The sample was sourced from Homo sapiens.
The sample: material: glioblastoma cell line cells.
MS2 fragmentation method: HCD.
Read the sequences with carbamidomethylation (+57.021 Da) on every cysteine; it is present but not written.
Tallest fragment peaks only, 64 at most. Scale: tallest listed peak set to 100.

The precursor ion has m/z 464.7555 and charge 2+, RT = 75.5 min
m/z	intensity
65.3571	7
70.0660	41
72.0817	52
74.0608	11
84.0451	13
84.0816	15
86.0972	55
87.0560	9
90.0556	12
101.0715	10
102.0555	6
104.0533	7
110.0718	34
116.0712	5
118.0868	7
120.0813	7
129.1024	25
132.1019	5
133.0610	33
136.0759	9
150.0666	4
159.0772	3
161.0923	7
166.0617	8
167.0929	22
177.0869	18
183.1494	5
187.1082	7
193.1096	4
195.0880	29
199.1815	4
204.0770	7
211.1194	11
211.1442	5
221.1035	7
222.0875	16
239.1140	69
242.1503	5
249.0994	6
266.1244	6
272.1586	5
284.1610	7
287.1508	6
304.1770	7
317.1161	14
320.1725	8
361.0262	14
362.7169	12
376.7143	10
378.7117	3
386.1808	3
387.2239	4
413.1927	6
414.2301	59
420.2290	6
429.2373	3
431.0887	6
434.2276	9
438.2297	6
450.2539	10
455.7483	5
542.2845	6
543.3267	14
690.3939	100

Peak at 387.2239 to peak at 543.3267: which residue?
Peak-to-peak difference 156.1028; matches arginine (R), residue mass 156.1011.

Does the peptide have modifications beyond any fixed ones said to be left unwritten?
Nope.

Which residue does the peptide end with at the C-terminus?
A = alanine.

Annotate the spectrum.
y1 (90.0556), y2 (177.0869), y4 (387.2239), y5 (543.3267), y6 (690.3939), y7 2+ (414.2301), b2 (239.1140), b3 (386.1808), b4 (542.2845), b5 2+ (320.1725), b6 2+ (376.7143), b7 2+ (420.2290), y2-H2O (159.0772), y3-H2O (272.1586), b2-H2O (221.1035), a1 (74.0608), a2 (211.1194), parent-H2O 2+ (455.7483), internal-PI-CO (183.1494), internal-PI (211.1442), internal-FR (304.1770), immonium P (70.0660), immonium L/I (86.0972), immonium H (110.0718), immonium F (120.0813)

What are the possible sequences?
THFRPISA
Est. probability: 0.99